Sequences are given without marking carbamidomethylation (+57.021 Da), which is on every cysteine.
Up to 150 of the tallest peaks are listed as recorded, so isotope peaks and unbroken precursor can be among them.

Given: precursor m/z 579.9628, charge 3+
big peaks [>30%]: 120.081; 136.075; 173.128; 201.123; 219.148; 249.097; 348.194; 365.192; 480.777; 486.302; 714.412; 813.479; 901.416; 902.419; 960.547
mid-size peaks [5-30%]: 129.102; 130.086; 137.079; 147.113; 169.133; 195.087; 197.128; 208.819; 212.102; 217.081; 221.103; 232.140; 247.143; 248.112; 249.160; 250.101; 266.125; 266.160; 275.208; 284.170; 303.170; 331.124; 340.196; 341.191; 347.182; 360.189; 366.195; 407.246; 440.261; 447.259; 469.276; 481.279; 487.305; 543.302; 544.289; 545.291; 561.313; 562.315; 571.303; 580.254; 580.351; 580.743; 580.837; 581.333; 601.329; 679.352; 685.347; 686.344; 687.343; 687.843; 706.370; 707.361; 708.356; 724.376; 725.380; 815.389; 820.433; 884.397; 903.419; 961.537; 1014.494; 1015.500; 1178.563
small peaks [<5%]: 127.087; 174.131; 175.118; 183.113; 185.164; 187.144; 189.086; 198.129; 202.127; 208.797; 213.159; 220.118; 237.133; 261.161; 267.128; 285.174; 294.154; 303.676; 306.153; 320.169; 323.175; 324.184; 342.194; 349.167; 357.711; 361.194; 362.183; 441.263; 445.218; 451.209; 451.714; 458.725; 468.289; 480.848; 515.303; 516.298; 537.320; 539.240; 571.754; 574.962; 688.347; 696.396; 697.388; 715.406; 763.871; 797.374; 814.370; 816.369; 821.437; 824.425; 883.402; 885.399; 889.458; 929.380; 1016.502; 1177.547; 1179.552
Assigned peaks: 129.102 y(1)-H2O, 130.086 y(1)-NH3, 136.075 Y immonium, 137.079 Y immonium iso1, 147.113 y(1), 248.112 b(2)-H2O, 249.097 b(2)-NH3, 250.101 b(2)-NH3 iso1, 266.125 b(2), 266.160 y(2)-H2O, 267.128 b(2) iso1, 284.170 y(2), 285.174 y(2) iso1, 294.154 int(VGH), 331.124 int(SEN), 341.191 y(3), 342.194 y(3) iso1, 347.182 b(3)-H2O, 360.189 int(PVY), 361.194 int(PVY) iso1, 365.192 b(3), 366.195 b(3) iso1, 440.261 y(4), 441.263 y(4) iso1, 445.218 b(4)-NH3, 451.209 y(8)^2+, 451.714 y(8)^2+ iso1, 543.302 b(5)-H2O, 544.289 b(5)-NH3, 545.291 b(5)-NH3 iso1, 561.313 b(5), 562.315 b(5) iso1, 571.303 y(5), 685.347 y(6), 686.344 y(6) iso1, 687.343 y(6) iso2, 688.347 y(6) iso3, 706.370 b(6)-H2O, 724.376 b(6), 725.380 b(6) iso1, 820.433 b(7)-NH3, 821.437 b(7)-NH3 iso1, 883.402 y(8)-H2O, 884.397 y(8)-NH3, 885.399 y(8)-NH3 iso1, 901.416 y(8), 902.419 y(8) iso1, 903.419 y(8) iso2, 1014.494 y(9)
Best hit: QHVPVYISENMVGHK
Estimated probability: 99%
Next best: none
Mods: none; Calculated monoisotopic mass: 1736.8668 Da; Mass error: -0.1 ppm; Source protein: Small ribosomal subunit protein uS19 (rpsS, A0A081V0Y2); Measured neutral mass: 1736.867 Da; Residues whose order the peaks leave open: Q1-H2, P4-V5, S8-E9
Apparently also in the isolation window: SLFVIDPNKK [z=2] - 201.123 b(2), 275.208 y(2), 447.259 b(4), 486.302 y(4), 601.329 y(5), 714.412 y(6), 813.479 y(7), 960.547 y(8)

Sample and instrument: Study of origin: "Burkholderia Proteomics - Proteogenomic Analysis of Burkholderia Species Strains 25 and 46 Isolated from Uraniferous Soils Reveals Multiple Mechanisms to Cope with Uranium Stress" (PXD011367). Sample origin: Burkholderia sp. H5.7(2011). Experimental condition: strain: SRS-46; genome: SAMN08567954; material: cells; treatment: untreated (no uranium); dose: 0 µM uranium; time: 1 day; medium: 4 M medium with 0.04% yeast extract. Protease for the digest: trypsin. The mass spectrometer used for acquisition was Q Exactive.